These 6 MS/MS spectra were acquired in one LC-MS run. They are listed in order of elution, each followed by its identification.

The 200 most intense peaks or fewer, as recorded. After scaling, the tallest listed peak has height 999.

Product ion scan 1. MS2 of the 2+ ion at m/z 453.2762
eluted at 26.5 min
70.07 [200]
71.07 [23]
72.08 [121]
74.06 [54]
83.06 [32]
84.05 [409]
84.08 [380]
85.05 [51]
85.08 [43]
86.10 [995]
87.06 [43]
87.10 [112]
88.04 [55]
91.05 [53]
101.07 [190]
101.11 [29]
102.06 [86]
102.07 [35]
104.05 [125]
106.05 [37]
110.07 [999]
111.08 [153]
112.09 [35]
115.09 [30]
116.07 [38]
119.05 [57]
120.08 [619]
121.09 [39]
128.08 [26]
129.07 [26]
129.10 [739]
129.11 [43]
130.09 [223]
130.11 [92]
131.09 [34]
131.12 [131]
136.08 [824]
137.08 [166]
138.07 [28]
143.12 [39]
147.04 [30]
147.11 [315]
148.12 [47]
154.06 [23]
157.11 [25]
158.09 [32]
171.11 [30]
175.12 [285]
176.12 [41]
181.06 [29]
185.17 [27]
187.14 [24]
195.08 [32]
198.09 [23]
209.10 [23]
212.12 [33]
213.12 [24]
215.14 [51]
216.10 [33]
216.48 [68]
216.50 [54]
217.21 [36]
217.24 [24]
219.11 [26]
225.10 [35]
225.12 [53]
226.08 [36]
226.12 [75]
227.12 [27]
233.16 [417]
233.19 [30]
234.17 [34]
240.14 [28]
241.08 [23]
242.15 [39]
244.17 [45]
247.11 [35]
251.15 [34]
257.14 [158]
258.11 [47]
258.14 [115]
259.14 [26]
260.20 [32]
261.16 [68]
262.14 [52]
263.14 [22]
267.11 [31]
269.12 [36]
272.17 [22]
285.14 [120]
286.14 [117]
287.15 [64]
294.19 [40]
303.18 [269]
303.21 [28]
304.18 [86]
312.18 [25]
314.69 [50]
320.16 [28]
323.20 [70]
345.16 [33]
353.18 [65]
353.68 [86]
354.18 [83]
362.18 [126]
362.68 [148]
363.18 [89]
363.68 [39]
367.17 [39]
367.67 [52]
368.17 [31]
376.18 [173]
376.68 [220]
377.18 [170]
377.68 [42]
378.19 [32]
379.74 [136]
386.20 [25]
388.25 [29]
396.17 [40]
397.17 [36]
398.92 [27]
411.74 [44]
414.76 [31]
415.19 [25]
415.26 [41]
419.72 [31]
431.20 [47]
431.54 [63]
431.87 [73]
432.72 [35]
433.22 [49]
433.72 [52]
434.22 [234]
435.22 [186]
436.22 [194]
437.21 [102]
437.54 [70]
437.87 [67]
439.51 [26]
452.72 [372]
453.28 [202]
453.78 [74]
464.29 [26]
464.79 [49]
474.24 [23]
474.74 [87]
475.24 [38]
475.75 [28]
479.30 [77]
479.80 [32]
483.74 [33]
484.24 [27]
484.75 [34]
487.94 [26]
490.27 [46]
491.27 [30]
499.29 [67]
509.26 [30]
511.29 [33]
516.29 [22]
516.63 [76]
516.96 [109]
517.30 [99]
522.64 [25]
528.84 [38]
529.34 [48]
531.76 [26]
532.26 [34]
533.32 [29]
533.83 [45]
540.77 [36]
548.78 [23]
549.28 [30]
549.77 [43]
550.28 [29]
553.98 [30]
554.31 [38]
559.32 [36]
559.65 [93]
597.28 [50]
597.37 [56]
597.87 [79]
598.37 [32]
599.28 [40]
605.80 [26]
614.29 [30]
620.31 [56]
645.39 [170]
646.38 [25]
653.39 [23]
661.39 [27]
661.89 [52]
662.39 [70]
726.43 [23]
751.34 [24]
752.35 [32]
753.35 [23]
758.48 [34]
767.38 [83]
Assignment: FLKEQIK
ID confidence: 0.90
Peak identities:
ion	m/z
immonium E-H2O	84.05
immonium K-NH3	84.08
immonium E-H2O isotope	85.05
immonium K-NH3 isotope	85.08
immonium L/I	86.10
immonium L/I isotope	87.10
immonium Q	101.07
immonium K	101.11
immonium E	102.06
immonium Q isotope	102.07
immonium F	120.08
immonium F isotope	121.09
y1-H2O	129.10
y1-NH3	130.09
y1-H2O isotope	130.11
y1-NH3 isotope	131.09
y1	147.11
y1 isotope	148.12
a2	233.16
a2 isotope	234.17
y2	260.20
b2	261.16
y5-NH3++	314.69
y5++	323.20
y6++	379.74
internal-KEQ	386.20
y3	388.25
y4-H2O	499.29
y4	517.30
y5	645.39
y6	758.48

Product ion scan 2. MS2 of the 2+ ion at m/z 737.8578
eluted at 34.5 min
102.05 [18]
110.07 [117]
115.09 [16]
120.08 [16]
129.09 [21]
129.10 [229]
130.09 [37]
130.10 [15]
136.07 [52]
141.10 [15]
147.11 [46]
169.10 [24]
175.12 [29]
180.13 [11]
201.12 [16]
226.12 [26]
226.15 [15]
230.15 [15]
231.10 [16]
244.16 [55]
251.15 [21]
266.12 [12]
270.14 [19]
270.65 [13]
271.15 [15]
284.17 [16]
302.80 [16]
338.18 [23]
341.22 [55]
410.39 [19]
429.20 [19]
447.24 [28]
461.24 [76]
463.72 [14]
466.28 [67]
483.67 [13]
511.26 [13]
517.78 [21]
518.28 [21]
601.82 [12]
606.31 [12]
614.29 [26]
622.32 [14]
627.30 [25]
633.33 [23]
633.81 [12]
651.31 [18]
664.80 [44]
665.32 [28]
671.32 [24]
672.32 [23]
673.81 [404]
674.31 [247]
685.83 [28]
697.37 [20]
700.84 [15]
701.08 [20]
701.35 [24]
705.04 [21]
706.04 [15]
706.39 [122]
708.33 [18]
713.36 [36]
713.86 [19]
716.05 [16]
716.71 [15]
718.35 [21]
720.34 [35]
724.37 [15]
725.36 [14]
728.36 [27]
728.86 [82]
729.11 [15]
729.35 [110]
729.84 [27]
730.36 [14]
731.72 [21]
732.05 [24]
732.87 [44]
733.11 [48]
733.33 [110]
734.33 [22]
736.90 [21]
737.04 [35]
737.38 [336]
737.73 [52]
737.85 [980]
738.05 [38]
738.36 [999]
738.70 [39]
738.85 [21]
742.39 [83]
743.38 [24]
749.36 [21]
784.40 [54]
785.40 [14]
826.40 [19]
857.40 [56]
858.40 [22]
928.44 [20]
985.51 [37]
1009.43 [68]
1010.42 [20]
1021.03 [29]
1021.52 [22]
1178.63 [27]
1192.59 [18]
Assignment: GGREFADFEYRK
ID confidence: 0.90
Peak identities:
ion	m/z
immonium E	102.05
immonium F	120.08
y1-H2O	129.10
y1-NH3	130.09
y1-H2O isotope	130.10
immonium Y	136.07
y1	147.11
y3	466.28
b11++	664.80
y11-NH3++	700.84
y5-H2O	724.37
y5-NH3	725.36
parent-H2O++	728.86
parent-NH3++	729.35
b7	733.33
b7 isotope	734.33
parent++	737.85
parent++ isotope	738.36
y5	742.39
y6	857.40
y6 isotope	858.40
y7	928.44
b9	1009.43

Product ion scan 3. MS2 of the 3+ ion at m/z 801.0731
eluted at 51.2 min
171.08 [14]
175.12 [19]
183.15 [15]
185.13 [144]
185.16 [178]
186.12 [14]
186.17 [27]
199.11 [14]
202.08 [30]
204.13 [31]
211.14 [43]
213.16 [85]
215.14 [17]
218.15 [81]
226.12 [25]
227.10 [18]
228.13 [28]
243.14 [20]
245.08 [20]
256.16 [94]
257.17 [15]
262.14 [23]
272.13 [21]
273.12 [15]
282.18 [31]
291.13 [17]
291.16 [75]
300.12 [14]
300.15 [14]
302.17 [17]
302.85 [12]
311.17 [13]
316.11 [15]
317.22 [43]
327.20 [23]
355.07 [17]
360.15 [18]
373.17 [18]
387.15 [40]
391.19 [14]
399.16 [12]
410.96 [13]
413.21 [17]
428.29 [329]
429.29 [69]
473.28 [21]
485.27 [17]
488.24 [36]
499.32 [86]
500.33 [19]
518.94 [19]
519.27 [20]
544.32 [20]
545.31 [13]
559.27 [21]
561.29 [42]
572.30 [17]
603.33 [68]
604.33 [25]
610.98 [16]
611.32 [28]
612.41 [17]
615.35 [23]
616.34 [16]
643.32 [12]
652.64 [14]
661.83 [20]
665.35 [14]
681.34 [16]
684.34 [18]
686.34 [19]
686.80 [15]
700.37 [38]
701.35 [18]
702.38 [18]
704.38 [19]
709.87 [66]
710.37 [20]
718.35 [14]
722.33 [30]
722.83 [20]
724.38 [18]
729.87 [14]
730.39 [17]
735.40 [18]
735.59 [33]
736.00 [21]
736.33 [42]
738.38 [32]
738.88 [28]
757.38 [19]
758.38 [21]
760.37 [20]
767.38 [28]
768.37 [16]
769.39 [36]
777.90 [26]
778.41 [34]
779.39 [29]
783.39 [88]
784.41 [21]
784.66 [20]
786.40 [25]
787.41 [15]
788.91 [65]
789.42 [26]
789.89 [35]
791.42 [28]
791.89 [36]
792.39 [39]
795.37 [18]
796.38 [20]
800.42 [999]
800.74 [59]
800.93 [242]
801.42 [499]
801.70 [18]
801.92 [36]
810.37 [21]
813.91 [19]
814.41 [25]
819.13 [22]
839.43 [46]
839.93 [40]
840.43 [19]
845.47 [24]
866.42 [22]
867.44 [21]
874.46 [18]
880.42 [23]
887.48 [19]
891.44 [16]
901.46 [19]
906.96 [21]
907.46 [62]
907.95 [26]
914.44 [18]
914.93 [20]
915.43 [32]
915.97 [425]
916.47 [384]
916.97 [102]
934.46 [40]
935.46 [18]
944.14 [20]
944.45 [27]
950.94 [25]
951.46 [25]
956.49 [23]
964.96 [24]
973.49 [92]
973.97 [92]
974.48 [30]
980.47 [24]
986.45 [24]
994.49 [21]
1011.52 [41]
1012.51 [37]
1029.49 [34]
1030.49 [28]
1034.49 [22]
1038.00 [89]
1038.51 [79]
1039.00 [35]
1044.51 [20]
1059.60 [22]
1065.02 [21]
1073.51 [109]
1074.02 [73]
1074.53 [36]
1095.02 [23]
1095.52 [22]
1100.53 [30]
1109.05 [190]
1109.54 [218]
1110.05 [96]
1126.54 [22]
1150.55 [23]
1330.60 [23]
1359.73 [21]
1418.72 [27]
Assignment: AIAAEDPSLDFRNNPTKEDLGK
ID confidence: 0.99
Peak identities:
ion	m/z
b2	185.13
y2-H2O	186.12
y2	204.13
b3	256.16
b3 isotope	257.17
internal-AAE	272.13
internal-DPS	300.12
internal-AED	316.11
y3	317.22
b4	327.20
internal-KED	373.17
internal-AAED	387.15
y5	561.29
y12-NH3++	701.35
y12++	709.87
y12++ isotope	710.37
y13-H2O++	758.38
y13++	767.38
y8	887.48
y16-H2O++	906.96
y16-NH3++	907.46
y16++	915.97
y16++ isotope	916.47
y16++ 2nd isotope	916.97
y17-NH3++	964.96
y17++	973.49
y18-NH3++	1029.49
b19-NH3++	1034.49
y18++	1038.00
y18++ isotope	1038.51
y19-NH3++	1065.02
y19++	1073.51
y19++ isotope	1074.02
y20-NH3++	1100.53
y20++	1109.05
y20++ isotope	1109.54
y20++ 2nd isotope	1110.05
y12	1418.72

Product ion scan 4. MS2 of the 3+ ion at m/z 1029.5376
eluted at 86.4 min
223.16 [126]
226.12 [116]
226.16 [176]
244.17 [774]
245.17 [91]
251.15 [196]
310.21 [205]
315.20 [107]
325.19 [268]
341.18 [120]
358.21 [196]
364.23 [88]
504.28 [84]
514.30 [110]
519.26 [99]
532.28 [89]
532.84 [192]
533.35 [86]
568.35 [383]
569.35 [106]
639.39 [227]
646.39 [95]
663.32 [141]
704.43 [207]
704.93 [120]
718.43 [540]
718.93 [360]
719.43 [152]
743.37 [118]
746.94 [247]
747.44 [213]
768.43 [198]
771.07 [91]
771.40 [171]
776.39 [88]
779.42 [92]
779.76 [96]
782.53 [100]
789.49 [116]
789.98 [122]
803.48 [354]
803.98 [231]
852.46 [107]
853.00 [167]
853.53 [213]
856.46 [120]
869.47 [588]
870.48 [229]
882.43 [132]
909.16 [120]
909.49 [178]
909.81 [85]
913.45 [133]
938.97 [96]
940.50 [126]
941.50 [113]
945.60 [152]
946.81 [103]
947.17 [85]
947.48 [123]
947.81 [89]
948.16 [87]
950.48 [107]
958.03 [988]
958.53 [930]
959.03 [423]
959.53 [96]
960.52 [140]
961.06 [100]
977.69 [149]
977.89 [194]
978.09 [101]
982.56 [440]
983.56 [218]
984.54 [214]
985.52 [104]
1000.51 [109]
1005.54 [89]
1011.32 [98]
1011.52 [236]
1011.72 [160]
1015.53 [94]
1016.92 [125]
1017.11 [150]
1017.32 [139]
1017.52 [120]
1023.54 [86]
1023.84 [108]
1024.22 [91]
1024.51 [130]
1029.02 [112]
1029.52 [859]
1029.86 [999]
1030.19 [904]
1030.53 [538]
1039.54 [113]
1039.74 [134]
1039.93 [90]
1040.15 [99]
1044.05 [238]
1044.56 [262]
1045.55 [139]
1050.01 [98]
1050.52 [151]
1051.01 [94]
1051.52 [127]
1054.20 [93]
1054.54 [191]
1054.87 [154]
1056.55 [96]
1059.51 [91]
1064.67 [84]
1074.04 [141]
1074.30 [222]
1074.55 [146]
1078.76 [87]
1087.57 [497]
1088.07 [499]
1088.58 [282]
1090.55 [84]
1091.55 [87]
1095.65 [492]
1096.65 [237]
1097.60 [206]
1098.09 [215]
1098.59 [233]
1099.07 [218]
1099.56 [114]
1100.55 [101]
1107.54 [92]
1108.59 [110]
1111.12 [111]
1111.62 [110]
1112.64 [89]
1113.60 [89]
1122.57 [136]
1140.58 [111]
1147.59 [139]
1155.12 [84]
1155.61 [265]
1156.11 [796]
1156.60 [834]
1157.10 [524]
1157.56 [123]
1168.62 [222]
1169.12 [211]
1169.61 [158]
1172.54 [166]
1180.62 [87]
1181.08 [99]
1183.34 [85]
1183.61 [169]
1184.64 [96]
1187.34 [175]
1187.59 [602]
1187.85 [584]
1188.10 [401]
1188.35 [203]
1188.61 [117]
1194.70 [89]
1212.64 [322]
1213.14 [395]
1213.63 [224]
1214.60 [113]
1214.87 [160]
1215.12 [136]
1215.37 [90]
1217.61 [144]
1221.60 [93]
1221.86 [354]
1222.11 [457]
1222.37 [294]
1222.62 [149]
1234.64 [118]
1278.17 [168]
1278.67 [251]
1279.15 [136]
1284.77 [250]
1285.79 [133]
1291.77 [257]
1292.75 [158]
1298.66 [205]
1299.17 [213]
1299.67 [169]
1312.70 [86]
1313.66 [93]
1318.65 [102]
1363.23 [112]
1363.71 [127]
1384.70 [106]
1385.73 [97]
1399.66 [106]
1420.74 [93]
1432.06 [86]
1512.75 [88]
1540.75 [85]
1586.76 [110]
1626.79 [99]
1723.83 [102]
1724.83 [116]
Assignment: FVDGLMIHSGDPVNYYVDTAVRHVLLR
ID confidence: 0.90
Peak identities:
ion	m/z
a5	504.28
b5	532.28
y9++	532.84
b6	663.32
b8	913.45
y16++	958.03
y16++ isotope	958.53
y16++ 2nd isotope	959.03
y16++ 3rd isotope	959.53
b9	1000.51
y17++	1015.53
parent-H2O+++	1023.54
y18++	1044.05
y18++ isotope	1044.56
y9	1064.67
y19++	1087.57
y19++ isotope	1088.07
y19++ 2nd isotope	1088.58
y20-NH3++	1147.59
y20++	1156.11
b11	1172.54
y21++	1212.64
y21++ isotope	1213.14
y22++	1278.17
y22++ isotope	1278.67
y24++	1363.23
y25++	1420.74

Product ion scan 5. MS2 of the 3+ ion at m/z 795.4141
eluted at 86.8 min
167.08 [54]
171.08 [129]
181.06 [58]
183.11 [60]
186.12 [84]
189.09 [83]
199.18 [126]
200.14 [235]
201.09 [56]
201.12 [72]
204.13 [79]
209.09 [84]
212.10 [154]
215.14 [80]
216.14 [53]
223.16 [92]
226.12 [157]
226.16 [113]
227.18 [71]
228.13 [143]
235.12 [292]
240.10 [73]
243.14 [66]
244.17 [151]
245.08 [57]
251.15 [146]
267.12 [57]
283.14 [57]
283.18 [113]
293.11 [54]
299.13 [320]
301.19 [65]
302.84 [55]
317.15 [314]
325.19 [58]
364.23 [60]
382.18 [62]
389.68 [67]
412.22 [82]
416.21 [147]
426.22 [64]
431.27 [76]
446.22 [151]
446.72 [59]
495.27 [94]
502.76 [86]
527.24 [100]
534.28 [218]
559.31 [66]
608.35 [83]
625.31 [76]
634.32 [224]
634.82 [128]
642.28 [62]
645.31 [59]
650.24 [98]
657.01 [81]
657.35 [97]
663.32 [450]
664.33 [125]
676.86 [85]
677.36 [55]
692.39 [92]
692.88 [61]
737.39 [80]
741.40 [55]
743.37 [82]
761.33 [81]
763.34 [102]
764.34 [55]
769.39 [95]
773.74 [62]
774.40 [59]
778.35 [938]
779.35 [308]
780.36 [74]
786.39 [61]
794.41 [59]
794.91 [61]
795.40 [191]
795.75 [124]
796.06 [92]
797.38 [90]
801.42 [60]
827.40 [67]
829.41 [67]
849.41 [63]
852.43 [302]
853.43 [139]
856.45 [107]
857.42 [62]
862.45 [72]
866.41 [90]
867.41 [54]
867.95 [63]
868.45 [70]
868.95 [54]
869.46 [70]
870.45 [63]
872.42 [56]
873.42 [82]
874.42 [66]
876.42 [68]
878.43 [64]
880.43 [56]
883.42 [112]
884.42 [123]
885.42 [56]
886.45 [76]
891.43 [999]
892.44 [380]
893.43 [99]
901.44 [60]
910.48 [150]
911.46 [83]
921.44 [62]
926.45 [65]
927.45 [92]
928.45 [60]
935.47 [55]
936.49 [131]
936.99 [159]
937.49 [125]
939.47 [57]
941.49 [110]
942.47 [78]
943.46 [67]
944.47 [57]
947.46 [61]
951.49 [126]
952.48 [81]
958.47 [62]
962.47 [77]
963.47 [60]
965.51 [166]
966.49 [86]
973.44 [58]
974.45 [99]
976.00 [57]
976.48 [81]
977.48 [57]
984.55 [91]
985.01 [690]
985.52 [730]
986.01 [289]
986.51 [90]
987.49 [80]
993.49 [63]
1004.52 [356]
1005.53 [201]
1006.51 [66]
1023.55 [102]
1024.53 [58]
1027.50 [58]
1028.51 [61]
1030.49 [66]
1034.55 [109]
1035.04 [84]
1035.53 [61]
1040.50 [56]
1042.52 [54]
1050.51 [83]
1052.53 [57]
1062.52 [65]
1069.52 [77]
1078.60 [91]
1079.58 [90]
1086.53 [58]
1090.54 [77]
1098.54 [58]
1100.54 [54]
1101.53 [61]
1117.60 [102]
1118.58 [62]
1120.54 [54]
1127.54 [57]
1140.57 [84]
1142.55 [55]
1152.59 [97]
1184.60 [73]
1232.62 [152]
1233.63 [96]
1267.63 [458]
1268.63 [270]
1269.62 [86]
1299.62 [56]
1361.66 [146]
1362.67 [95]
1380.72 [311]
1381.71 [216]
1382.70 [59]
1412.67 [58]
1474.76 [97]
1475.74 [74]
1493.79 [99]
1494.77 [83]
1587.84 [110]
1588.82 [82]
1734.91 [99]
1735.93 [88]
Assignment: STQVPHFLLEDLLLDECGARK
ID confidence: 0.99
Peak identities:
ion	m/z
b2-H2O	171.08
b2	189.09
internal-LL-CO	199.18
internal-QV-CO	200.14
internal-LL	227.18
internal-QV	228.13
internal-PH	235.12
internal-ED	245.08
b3-H2O	299.13
b3	317.15
internal-QVP	325.19
internal-PHF	382.18
y7++	389.68
b4	416.21
y4	431.27
y8++	446.22
y8++ isotope	446.72
internal-PHFL	495.27
y9++	502.76
y5	534.28
y10++	559.31
internal-PHFLL	608.35
b11-H2O++	625.31
b11++	634.32
b11++ isotope	634.82
y6-H2O	645.31
y6	663.32
y6 isotope	664.33
a7	769.39
y7	778.35
y7 isotope	779.35
y7 2nd isotope	780.36
b7	797.38
y15++	867.95
y15++ isotope	868.45
y15++ 2nd isotope	868.95
y8-H2O	873.42
y8-H2O isotope	874.42
y8	891.43
y8 isotope	892.44
b8	910.48
y16++	936.49
y17-H2O++	976.00
y17++	985.01
y17++ isotope	985.52
y17++ 2nd isotope	986.01
y17++ 3rd isotope	986.51
y9-NH3	987.49
y9	1004.52
y9 isotope	1005.53
b9	1023.55
y18++	1034.55
y18++ isotope	1035.04
y10	1117.60
y11	1232.62
y11 isotope	1233.63
b11	1267.63
b11 isotope	1268.63
y12	1361.66
b12	1380.72
y13	1474.76
b13	1493.79
y14	1587.84
y15	1734.91
y15 isotope	1735.93

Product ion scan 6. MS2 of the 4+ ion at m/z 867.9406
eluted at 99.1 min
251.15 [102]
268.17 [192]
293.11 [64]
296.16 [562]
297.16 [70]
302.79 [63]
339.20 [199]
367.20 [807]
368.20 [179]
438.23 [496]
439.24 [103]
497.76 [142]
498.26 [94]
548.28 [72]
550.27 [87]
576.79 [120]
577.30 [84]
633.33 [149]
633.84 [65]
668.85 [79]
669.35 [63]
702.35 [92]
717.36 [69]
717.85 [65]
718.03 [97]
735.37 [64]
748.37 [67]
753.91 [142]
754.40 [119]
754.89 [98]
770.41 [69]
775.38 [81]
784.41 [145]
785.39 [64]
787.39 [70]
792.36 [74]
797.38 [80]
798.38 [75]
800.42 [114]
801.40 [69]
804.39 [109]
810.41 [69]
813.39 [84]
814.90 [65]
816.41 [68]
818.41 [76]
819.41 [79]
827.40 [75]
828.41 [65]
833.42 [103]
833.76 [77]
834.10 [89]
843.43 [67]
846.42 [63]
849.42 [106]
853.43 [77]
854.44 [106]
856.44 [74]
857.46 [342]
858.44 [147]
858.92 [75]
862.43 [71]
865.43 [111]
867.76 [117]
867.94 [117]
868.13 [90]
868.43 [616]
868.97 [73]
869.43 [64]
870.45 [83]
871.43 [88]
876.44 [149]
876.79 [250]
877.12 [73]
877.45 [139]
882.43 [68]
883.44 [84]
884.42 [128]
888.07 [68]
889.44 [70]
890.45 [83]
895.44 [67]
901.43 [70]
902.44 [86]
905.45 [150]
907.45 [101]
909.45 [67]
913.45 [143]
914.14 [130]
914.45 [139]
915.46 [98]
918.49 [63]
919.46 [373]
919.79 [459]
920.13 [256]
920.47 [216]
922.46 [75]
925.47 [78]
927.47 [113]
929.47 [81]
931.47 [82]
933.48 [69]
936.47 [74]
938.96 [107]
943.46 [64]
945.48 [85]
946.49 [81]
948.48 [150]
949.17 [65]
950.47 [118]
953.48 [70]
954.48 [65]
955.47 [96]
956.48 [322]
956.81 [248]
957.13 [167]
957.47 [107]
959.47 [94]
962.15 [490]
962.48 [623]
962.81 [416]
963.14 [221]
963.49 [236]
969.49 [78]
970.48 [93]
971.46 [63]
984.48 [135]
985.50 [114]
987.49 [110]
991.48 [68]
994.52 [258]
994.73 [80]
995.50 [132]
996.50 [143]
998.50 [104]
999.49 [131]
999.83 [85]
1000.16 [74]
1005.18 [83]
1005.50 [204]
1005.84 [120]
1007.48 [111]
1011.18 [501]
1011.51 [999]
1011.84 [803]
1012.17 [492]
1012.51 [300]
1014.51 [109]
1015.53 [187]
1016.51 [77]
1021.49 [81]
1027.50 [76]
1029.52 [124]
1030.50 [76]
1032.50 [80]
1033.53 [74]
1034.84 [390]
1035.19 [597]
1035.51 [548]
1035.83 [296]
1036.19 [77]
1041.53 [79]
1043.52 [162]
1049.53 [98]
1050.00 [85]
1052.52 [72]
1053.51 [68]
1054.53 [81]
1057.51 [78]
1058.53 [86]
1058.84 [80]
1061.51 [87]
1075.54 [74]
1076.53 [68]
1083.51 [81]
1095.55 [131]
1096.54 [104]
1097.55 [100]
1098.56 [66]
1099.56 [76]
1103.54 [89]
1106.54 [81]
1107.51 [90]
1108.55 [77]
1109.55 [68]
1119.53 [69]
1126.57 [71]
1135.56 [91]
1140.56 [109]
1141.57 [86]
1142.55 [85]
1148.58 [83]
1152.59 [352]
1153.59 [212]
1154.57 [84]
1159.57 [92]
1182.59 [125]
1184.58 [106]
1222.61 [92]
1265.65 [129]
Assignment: [-17.0265]-QLAAAFQEEFTVREDLMGLAIGTHGANIQQAR
ID confidence: 0.99
Peak identities:
ion	m/z
a3	268.17
b3	296.16
b3 isotope	297.16
a4	339.20
b4	367.20
b4 isotope	368.20
b5	438.23
b5 isotope	439.24
y9++	497.76
y10++	548.28
y11++	576.79
y11++ isotope	577.30
y12++	633.33
y12++ isotope	633.84
y13++	668.85
y13++ isotope	669.35
y15++	753.91
y22+++	784.41
y23+++	833.42
y23+++ isotope	833.76
y23+++ 2nd isotope	834.10
y8	857.46
parent++++	867.94
b24+++	871.43
y24+++	876.44
b25+++	890.45
b16-H2O++	907.45
y25+++	919.46
y25+++ isotope	919.79
y25+++ 2nd isotope	920.13
y25+++ 3rd isotope	920.47
y18++	933.48
y26+++	962.15
y26+++ isotope	962.48
b9	971.46
y9	994.52
y27+++	1011.18
y27+++ isotope	1011.51
y27+++ 2nd isotope	1011.84
y27+++ 3rd isotope	1012.17
b29+++	1032.50
y28+++	1034.84
y29+++	1058.53
y10	1095.55
y11-NH3	1135.56
y11	1152.59
y11 isotope	1153.59
y12	1265.65

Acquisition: The specimen is from Mus musculus. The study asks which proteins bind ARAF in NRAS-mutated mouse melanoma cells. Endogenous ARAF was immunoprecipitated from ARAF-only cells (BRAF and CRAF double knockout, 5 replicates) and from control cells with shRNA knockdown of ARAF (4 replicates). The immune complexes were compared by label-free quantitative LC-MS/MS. Experimental condition: strain: NRAS-mutated mouse melanoma cells; material: cultured melanoma cells; medium: HAM F-12 with 10% fetal bovine serum; extract: anti-ARAF immunoprecipitation, on-bead tryptic digest. Enzyme used for proteolysis: trypsin. Spectra from Q Exactive HF-X, fragmentation method HCD.